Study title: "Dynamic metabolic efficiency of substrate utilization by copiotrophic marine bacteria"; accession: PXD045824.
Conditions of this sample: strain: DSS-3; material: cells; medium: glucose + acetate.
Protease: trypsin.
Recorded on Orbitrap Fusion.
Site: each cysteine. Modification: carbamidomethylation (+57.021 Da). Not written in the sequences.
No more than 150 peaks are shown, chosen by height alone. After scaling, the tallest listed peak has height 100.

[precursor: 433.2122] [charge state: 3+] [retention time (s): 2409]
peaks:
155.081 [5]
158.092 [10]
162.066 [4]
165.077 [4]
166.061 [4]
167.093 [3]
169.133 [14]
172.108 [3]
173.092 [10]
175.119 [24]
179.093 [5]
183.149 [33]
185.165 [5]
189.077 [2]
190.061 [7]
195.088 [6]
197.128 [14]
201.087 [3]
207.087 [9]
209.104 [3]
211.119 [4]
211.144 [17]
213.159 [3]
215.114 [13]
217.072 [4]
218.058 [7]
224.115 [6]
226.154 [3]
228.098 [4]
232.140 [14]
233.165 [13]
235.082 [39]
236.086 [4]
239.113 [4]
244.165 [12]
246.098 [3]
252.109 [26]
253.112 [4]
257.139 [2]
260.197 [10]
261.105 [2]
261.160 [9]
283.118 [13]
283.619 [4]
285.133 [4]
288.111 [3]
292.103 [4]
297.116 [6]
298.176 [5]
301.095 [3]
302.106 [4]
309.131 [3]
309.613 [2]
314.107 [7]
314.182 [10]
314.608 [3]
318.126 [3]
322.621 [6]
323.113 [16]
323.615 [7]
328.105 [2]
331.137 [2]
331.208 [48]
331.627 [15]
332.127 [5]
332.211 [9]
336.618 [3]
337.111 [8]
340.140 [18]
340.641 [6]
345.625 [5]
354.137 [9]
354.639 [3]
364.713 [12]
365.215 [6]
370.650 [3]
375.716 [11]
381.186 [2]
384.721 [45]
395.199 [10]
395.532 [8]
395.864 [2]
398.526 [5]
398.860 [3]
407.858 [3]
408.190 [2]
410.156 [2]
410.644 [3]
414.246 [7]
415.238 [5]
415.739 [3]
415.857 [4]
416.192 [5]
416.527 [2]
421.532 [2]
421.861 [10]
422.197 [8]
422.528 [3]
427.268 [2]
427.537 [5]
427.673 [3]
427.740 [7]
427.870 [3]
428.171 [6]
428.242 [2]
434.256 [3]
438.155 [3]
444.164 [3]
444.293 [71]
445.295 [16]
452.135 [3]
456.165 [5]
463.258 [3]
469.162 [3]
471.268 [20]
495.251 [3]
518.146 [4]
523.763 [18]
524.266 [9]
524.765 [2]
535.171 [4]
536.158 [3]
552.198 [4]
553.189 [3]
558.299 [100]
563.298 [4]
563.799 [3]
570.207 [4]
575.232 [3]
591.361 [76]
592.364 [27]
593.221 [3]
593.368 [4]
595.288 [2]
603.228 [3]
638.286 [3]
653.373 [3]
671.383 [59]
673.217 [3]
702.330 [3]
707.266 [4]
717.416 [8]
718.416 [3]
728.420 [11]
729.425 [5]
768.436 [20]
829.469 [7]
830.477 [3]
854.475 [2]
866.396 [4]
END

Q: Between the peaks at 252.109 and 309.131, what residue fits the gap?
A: That is a gap of 57.022, so it matches glycine (G) (residue mass 57.021).

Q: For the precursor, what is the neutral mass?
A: 1296.615 Da [(m/z − 1.00728) × 3].

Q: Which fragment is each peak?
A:
m/z 175.119: y1
m/z 232.140: y2
m/z 331.208: y3
m/z 444.293: y4
m/z 591.361: y5
m/z 728.420: y6
m/z 364.713: y6^2+
m/z 829.469: y7
m/z 415.238: y7^2+
m/z 495.251: y8^2+
m/z 523.763: y9^2+
m/z 395.199: y10^3+
m/z 252.109: b2
m/z 309.131: b3
m/z 469.162: b4
m/z 235.082: b4^2+
m/z 570.207: b5
m/z 707.266: b6
m/z 354.137: b6^2+
m/z 427.673: b7^2+
m/z 158.092: y1-NH3
m/z 215.114: y2-NH3
m/z 314.182: y3-NH3
m/z 427.268: y4-NH3
m/z 292.103: b3-NH3
m/z 452.135: b4-NH3
m/z 552.198: b5-H2O
m/z 345.625: b6-NH3^2+
m/z 224.115: a2
m/z 427.537: precursor-NH3^3+
m/z 456.165: internal HGCT
m/z 253.112: b2 M+1
m/z 332.211: y3 M+1
m/z 354.639: b6^2+ M+1
m/z 365.215: y6^2+ M+1
m/z 395.532: y10^3+ M+1
m/z 395.864: y10^3+ M+2
m/z 415.739: y7^2+ M+1
m/z 427.870: precursor-NH3^3+ M+1
m/z 445.295: y4 M+1
m/z 524.266: y9^2+ M+1
m/z 524.765: y9^2+ M+2
m/z 592.364: y5 M+1
m/z 593.368: y5 M+2
m/z 729.425: y6 M+1
m/z 830.477: y7 M+1

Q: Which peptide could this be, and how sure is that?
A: NHGCTHFIVGR
Estimated confidence: 99%
Could also be: -